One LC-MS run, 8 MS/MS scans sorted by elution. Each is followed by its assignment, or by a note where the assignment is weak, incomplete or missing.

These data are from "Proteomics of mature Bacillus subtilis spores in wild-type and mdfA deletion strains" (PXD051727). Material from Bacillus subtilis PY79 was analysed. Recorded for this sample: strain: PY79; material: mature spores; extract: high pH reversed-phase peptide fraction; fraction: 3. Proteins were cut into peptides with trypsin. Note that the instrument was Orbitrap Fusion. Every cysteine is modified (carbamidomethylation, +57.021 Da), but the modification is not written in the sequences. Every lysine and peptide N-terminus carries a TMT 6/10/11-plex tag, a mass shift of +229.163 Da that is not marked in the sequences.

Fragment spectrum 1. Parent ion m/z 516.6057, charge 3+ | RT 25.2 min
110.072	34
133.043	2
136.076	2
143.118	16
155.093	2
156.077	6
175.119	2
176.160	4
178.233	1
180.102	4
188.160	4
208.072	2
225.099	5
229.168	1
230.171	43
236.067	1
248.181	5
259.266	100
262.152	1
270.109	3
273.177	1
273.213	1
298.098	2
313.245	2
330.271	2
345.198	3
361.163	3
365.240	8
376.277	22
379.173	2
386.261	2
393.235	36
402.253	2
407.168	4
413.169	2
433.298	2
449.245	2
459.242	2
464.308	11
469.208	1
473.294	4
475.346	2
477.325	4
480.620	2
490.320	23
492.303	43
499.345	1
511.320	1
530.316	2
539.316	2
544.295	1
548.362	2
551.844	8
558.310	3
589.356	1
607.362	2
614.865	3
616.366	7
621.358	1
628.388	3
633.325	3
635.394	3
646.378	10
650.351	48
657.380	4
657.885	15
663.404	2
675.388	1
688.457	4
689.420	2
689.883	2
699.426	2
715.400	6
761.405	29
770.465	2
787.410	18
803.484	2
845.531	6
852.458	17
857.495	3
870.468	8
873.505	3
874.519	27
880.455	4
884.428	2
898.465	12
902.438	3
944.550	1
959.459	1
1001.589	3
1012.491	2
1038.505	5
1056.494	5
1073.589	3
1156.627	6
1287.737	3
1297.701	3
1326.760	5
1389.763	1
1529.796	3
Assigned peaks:
| m/z | ion |
|---|---|
| 376.28 | y1 |
| 490.32 | y2 |
| 650.35 | y3 |
| 787.41 | y4 |
| 902.44 | y5 |
| 959.46 | y6 |
| 393.24 | b1 |
| 492.30 | b2 |
| 589.36 | b3 |
| 646.38 | b4 |
| 761.41 | b5 |
| 898.47 | b6 |
| 473.29 | y2-NH3 |
| 633.33 | y3-NH3 |
| 880.46 | b6-H2O |
| 365.24 | a1 |
| 464.31 | a2 |
| 870.47 | a6 |
| 270.11 | internal-PGN[Deamidated] |
| 298.10 | internal-HC |
| 407.17 | internal-PGN[Deamidated]H |
| 110.07 | H immonium |
| 133.04 | C(cam) immonium |
| 136.08 | Y immonium |
| 230.17 | cleaved tag |
Possible sequences:
* YVPGN[Deamidated]HCNK, 0.99
Monoisotopic mass: 1546.7968 Da | Precursor mass error: -1.0 ppm

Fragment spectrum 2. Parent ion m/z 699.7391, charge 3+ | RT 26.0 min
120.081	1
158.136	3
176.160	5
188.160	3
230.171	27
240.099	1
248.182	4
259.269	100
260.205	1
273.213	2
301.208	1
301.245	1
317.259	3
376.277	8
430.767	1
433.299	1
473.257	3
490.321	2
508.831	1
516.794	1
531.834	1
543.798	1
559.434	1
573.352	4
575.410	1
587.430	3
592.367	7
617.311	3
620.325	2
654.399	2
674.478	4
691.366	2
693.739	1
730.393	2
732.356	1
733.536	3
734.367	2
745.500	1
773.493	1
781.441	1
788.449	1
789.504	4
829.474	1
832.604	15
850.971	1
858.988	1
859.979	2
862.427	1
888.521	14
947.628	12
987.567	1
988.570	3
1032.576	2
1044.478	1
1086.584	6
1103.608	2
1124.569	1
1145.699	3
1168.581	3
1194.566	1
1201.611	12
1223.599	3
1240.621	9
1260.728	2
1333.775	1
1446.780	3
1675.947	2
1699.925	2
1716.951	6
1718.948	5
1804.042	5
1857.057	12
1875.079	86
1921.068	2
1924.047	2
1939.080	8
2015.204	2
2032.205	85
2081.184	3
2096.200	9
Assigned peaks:
| m/z | ion |
|---|---|
| 376.28 | y1 |
| 733.54 | y2 |
| 832.60 | y3 |
| 947.63 | y4 |
| 531.83 | y5++ |
| 587.43 | b1 |
| 773.49 | b3 |
| 888.52 | b4 |
| 1145.70 | y6-CH4SO |
| 1260.73 | y7-CH4SO |
| 1446.78 | y9-CH4SO |
| 1086.58 | b6-CH4SO |
| 1201.61 | b7-CH4SO |
| 559.43 | a1 |
| 745.50 | a3 |
| 693.74 | parent-H2O+++ |
| 230.17 | cleaved tag |
Possible sequences:
* KGEDM[Oxidation]N[Deamidated]DVKK, 0.80
* something unlisted, 0.20

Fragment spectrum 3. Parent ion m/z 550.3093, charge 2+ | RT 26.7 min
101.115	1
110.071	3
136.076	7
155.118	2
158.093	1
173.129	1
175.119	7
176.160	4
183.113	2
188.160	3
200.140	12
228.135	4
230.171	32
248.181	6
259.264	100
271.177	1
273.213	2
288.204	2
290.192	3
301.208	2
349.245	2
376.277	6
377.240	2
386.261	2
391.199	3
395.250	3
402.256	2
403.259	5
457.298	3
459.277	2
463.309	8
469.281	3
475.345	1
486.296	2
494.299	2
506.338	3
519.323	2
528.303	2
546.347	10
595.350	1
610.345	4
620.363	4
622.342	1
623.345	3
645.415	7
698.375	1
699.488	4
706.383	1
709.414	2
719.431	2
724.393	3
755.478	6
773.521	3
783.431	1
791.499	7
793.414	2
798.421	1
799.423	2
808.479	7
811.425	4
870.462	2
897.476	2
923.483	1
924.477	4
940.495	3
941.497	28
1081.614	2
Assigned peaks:
| m/z | ion |
|---|---|
| 175.12 | y1 |
| 288.20 | y2 |
| 301.21 | b1 |
| 402.26 | b2 |
| 459.28 | b3 |
| 622.34 | b4 |
| 158.09 | y1-NH3 |
| 271.18 | y2-NH3 |
| 273.21 | a1 |
| 136.08 | Y immonium |
| 230.17 | cleaved tag |
| 623.35 | b4 isotope |
Possible sequences:
* ATGYTSIR picked at isotope +2, 0.80
* something unlisted, 0.20

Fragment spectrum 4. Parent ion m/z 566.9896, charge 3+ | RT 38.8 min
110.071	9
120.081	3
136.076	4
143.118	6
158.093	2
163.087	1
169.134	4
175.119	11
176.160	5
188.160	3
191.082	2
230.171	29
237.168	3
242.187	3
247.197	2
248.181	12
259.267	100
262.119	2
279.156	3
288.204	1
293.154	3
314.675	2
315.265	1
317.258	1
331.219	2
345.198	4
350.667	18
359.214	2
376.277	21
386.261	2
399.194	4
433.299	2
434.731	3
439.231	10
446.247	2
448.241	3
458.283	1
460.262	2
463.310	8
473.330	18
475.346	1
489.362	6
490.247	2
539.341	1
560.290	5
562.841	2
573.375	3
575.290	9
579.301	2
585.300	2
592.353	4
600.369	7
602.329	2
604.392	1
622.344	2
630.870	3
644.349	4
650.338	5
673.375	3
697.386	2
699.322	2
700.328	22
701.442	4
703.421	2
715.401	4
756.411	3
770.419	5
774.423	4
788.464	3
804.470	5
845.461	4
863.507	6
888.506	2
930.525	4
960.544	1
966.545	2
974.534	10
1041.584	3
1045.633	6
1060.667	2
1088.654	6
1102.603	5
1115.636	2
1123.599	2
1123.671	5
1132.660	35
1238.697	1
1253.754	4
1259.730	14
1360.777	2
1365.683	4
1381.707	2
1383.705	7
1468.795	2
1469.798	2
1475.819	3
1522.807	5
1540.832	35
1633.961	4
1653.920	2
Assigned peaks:
| m/z | ion |
|---|---|
| 175.12 | y1 |
| 439.23 | y3 |
| 1123.67 | y7 |
| 1238.70 | y8 |
| 331.22 | b1 |
| 460.26 | b2 |
| 575.29 | b3 |
| 1045.63 | b5 |
| 1259.73 | b7 |
| 1360.78 | b8 |
| 158.09 | y1-NH3 |
| 136.08 | Y immonium |
| 230.17 | cleaved tag |
Possible sequences:
* TEDIKVDTYR picked at isotope +1, 0.85
* something unlisted, 0.15
Monoisotopic mass: 1696.9401 Da

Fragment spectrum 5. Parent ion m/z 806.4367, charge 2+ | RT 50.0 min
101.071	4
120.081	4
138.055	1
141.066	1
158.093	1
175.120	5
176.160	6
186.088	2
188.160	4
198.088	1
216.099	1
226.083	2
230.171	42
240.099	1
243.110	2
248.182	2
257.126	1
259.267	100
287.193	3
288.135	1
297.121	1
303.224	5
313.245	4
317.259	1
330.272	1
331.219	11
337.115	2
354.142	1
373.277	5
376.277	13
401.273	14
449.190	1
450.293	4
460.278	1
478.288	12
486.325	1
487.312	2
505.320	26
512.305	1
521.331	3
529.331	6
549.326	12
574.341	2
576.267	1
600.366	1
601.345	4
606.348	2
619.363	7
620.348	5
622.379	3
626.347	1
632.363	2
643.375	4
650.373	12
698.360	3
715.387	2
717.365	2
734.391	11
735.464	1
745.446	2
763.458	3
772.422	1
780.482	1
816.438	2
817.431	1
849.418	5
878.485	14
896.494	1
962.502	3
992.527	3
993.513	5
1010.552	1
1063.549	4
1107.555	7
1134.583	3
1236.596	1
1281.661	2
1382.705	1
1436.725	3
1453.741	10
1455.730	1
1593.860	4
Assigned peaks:
| m/z | ion |
|---|---|
| 376.28 | y1 |
| 505.32 | y2 |
| 620.35 | y3 |
| 734.39 | y4 |
| 849.42 | y5 |
| 962.50 | y6 |
| 1063.55 | y7 |
| 1134.58 | y8 |
| 1281.66 | y9 |
| 331.22 | b1 |
| 478.29 | b2 |
| 549.33 | b3 |
| 650.37 | b4 |
| 763.46 | b5 |
| 878.49 | b6 |
| 992.53 | b7 |
| 1107.56 | b8 |
| 1236.60 | b9 |
| 487.31 | y2-H2O |
| 717.37 | y4-NH3 |
| 460.28 | b2-H2O |
| 632.36 | b4-H2O |
| 745.45 | b5-H2O |
| 303.22 | a1 |
| 450.29 | a2 |
| 521.33 | a3 |
| 622.38 | a4 |
| 735.46 | a5 |
| 120.08 | F immonium |
| 230.17 | cleaved tag |
Possible sequences:
* TFATLDNN[Deamidated]EK, 0.55
* TFATLDN[Deamidated]NEK, 0.45
Same sequence; the site is what is uncertain.

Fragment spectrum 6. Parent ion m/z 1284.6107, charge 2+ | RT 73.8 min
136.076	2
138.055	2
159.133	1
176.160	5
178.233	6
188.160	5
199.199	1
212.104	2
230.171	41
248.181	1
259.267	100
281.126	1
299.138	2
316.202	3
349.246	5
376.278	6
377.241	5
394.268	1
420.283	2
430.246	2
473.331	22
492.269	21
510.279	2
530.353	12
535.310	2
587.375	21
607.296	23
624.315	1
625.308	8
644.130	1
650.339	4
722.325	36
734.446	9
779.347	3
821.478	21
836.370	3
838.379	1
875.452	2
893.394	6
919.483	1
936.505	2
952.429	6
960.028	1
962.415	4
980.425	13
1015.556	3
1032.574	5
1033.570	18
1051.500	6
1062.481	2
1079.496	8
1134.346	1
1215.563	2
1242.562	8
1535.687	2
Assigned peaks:
| m/z | ion |
|---|---|
| 376.28 | y1 |
| 473.33 | y2 |
| 530.35 | y3 |
| 587.38 | y4 |
| 734.45 | y5 |
| 821.48 | y6 |
| 1032.57 | y8 |
| 377.24 | b1 |
| 492.27 | b2 |
| 607.30 | b3 |
| 722.33 | b4 |
| 779.35 | b5 |
| 836.37 | b6 |
| 893.39 | b7 |
| 980.43 | b8 |
| 1079.50 | b9 |
| 1242.56 | b10 |
| 1015.56 | y8-NH3 |
| 962.42 | b8-H2O |
| 349.25 | a1 |
| 952.43 | a8 |
| 1051.50 | a9 |
| 212.10 | internal-PN |
| 281.13 | internal-PNS-H2O |
| 299.14 | internal-PNS |
| 136.08 | Y immonium |
| 230.17 | cleaved tag |
| 1033.57 | y8 isotope |
Possible sequences:
* FDDN[Deamidated]GGGSVYYEPNSFGGPK picked at isotope +2, 0.90
Monoisotopic mass: 2565.2065 Da

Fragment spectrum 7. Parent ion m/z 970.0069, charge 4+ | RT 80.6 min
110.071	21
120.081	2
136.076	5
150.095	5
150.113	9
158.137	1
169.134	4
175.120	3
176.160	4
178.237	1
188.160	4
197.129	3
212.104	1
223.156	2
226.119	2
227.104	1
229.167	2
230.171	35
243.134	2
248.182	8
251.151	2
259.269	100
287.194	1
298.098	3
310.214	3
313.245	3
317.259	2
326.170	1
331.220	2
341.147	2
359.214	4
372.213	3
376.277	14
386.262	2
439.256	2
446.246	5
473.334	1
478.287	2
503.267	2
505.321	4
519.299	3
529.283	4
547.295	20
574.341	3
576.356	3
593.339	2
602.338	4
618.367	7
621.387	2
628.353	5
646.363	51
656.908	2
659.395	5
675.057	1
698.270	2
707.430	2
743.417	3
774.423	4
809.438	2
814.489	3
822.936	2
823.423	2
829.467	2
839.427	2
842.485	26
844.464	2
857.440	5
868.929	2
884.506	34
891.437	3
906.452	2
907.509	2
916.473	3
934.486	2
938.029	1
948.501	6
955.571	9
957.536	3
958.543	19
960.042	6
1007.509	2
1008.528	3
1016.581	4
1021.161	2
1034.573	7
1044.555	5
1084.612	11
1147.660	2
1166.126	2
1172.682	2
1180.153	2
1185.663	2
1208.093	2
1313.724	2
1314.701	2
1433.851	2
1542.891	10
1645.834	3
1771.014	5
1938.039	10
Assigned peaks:
| m/z | ion |
|---|---|
| 376.28 | y1 |
| 505.32 | y2 |
| 576.36 | y3 |
| 948.50 | y6 |
| 359.21 | b1 |
| 446.25 | b2 |
| 547.30 | b3 |
| 646.36 | b4 |
| 743.42 | b5 |
| 842.49 | b6 |
| 955.57 | b7 |
| 1084.61 | b8 |
| 1185.66 | b9 |
| 1313.72 | b11 |
| 891.44 | b15++ |
| 659.40 | y4-CH4SO |
| 884.51 | y6-CH4SO |
| 1542.89 | y10-CH4SO |
| 1771.01 | y12-CH4SO |
| 529.28 | b3-H2O |
| 628.35 | b4-H2O |
| 331.22 | a1 |
| 519.30 | a3 |
| 618.37 | a4 |
| 814.49 | a6 |
| 310.21 | internal-PVL |
| 439.26 | internal-PVLE |
| 110.07 | H immonium |
| 120.08 | F immonium |
| 230.17 | cleaved tag |
Possible sequences:
* ESTVPVLETGAGNCHIFIDETAKPQM[Oxidation]AEK picked at isotope +1, 0.90
* ESTVPVLETGAGN[Deamidated]CHIFIDETAKPQM[Oxidation]AEK, 0.10
A deamidated peptide is hard to tell from a heavier isotope of the unmodified one.
Monoisotopic mass: 3875.0054 Da

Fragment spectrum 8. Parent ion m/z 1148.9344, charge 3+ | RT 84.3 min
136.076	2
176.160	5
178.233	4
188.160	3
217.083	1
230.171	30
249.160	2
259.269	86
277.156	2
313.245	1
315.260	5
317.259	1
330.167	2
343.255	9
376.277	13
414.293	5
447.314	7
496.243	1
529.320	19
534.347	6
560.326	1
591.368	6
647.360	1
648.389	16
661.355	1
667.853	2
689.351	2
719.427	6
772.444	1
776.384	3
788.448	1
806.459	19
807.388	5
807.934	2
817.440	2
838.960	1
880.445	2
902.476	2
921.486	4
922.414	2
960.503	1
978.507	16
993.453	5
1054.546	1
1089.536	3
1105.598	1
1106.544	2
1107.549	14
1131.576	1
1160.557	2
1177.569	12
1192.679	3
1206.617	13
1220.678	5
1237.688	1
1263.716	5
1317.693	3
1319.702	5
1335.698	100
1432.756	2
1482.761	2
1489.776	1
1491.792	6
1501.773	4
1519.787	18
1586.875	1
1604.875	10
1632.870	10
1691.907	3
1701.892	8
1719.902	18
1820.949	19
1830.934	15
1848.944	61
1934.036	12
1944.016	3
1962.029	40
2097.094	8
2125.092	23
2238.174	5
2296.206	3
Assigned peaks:
| m/z | ion |
|---|---|
| 376.28 | y1 |
| 447.31 | y2 |
| 534.35 | y3 |
| 591.37 | y4 |
| 648.39 | y5 |
| 719.43 | y6 |
| 806.46 | y7 |
| 921.49 | y8 |
| 978.51 | y9 |
| 1107.55 | y10 |
| 1206.62 | y11 |
| 1319.70 | y12 |
| 1482.76 | y13 |
| 343.26 | b1 |
| 414.29 | b2 |
| 529.32 | b3 |
| 689.35 | b4 |
| 776.38 | b5 |
| 1220.68 | b7 |
| 1335.70 | b8 |
| 1432.76 | b9 |
| 1519.79 | b10 |
| 1632.87 | b11 |
| 1719.90 | b12 |
| 1848.94 | b13 |
| 1962.03 | b14 |
| 2125.09 | b15 |
| 2238.17 | b16 |
| 788.45 | y7-H2O |
| 960.50 | y9-H2O |
| 1089.54 | y10-H2O |
| 1317.69 | b8-H2O |
| 1501.77 | b10-H2O |
| 807.93 | b11-H2O++ |
| 1701.89 | b12-H2O |
| 1830.93 | b13-H2O |
| 1944.02 | b14-H2O |
| 1054.55 | b15-NH3++ |
| 315.26 | a1 |
| 661.36 | a4 |
| 1192.68 | a7 |
| 1491.79 | a10 |
| 1604.88 | a11 |
| 1691.91 | a12 |
| 1820.95 | a13 |
| 1934.04 | a14 |
| 2097.09 | a15 |
| 217.08 | internal-SE |
| 249.16 | internal-LY-CO |
| 277.16 | internal-LY |
| 330.17 | internal-ISE |
| 560.33 | internal-SKD |
| 647.36 | internal-SSKD |
| 136.08 | Y immonium |
| 230.17 | cleaved tag |
Possible sequences:
* LADCSSKDPSISELYIVEGDSAGGSAK picked at isotope +1, 0.99
Monoisotopic mass: 3442.7746 Da